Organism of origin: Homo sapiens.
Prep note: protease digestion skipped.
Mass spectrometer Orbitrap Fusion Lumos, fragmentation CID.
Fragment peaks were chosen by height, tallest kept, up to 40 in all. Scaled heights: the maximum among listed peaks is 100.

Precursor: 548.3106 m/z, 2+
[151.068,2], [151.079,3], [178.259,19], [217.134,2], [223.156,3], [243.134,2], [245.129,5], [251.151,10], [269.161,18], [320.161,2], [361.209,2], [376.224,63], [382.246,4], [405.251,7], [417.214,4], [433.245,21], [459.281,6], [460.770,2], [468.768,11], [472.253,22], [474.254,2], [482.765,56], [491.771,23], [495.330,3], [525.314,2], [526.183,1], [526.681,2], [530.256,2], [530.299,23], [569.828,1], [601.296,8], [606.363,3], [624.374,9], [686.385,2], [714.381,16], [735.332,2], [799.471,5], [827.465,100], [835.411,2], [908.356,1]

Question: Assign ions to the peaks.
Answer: 269.161 [y2]; 382.246 [y3]; 495.330 [y4]; 624.374 [y5]; 472.253 [b4]; 601.296 [b5]; 714.381 [b6]; 827.465 [b7]; 482.765 [b8²⁺]; 251.151 [y2-H2O]; 606.363 [y5-H2O]; 474.254 [b8-NH3²⁺]; 686.385 [a6]; 799.471 [a7]; 243.134 [internal EI]

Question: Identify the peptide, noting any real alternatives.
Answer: RVTDEILHL
Reliability: very strong, 99%